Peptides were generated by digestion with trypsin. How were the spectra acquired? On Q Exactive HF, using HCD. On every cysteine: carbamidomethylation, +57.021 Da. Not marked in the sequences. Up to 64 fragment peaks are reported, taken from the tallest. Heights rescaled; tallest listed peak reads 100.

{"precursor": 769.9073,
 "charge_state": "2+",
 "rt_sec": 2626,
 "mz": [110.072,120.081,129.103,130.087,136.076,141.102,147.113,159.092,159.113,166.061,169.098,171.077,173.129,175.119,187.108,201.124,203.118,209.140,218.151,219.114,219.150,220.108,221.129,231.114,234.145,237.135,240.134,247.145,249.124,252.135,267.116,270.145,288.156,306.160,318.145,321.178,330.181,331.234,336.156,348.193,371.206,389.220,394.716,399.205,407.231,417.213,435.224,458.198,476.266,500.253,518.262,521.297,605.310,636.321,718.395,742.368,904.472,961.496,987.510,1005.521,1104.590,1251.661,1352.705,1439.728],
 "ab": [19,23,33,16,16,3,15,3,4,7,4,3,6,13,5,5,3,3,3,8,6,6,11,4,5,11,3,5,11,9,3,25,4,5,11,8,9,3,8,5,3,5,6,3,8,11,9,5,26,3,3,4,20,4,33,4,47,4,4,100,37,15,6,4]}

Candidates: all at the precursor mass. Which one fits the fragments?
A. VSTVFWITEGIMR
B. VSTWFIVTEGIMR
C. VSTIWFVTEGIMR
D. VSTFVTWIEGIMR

Answer D: VSTFVTWIEGIMR.

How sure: 0.99
Labelled peaks: 1005.521: y8+ | 904.472: y7+ | 1104.590: y9+ | 718.395: y6+ | 476.266: y4+ | 270.145: b3-H2O+ | 120.081: imm(F) | 605.310: y5+ | 1251.661: y10+ | 175.119: y1+ | 249.124: internal TF | 221.129: internal TF-CO | 318.145: internal STF-H2O | 417.213: b4-H2O+ | 330.181: internal TFV-H2O | 435.224: b4+ | 407.231: a4+ | 336.156: internal STF | 1352.705: y11+ | 173.129: internal VT-CO | 219.150: internal FV-CO | 201.124: internal VT | 187.108: b2+ | 348.193: internal TFV | 247.145: internal FV | 306.160: y2+ | 159.113: a2+ | 1439.728: y12+ | 288.156: b3+ | 987.510: y8-H2O+ | 231.114: internal TF-H2O | 169.098: b2-H2O+ | 159.092: imm(W)